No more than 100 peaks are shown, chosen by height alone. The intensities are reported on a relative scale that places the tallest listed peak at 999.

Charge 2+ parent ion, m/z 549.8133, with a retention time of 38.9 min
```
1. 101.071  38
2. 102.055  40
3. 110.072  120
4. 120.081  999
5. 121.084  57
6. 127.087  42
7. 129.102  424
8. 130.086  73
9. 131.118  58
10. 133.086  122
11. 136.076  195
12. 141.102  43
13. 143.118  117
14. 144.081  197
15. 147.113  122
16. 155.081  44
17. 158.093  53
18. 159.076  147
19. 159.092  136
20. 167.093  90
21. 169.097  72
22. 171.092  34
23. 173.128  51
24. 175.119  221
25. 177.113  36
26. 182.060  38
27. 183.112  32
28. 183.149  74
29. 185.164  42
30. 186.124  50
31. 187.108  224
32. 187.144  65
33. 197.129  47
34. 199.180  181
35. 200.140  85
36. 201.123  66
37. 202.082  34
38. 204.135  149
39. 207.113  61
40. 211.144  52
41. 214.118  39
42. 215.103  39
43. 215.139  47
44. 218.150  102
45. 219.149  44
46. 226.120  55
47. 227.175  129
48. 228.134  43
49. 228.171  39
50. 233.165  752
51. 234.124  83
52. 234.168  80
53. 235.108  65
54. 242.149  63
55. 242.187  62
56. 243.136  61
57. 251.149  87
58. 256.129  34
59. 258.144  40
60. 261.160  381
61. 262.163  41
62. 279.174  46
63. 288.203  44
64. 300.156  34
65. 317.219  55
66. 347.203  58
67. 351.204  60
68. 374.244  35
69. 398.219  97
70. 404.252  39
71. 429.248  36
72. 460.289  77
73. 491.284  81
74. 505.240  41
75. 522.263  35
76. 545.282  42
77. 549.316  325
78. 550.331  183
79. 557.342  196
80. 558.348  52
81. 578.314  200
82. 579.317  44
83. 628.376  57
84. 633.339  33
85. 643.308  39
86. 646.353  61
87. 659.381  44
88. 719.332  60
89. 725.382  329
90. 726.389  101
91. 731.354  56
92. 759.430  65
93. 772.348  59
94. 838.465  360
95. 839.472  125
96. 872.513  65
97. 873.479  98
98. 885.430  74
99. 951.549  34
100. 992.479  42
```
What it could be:
- FLLFSSSVAK, firm, 99%
Modified residues: none
Share of listed intensity explained: 44%
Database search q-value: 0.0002
From protein: Prealbumin-like fold domain-containing protein (LOC100053583, A0A3Q2HBL8)
Protein positions: 280-289
Species: Equus caballus
Precursor neutral mass: 1097.612 Da
Fragment matches:
- 120.081: immonium F
- 121.084: immonium F+i
- 129.102: y1-H2O
- 130.086: y1-NH3
- 147.113: y1
- 200.140: y2-H2O
- 201.123: y2-NH3
- 218.150: y2
- 233.165: a2
- 234.168: a2+i
- 258.144: SVA internal
- 261.160: b2
- 262.163: b2+i
- 317.219: y3
- 374.244: b3
- 404.252: y4
- 491.284: y5
- 578.314: y6
- 579.317: y6+i
- 725.382: y7
- 726.389: y7+i
- 838.465: y8
- 839.472: y8+i
- 951.549: y9

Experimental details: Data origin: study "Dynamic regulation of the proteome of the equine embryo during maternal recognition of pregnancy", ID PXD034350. Origin (species): Equus caballus. Experimental condition: material: embryo (conceptus). Protein cleavage by trypsin. Data were collected with HCD fragmentation on Q Exactive HF.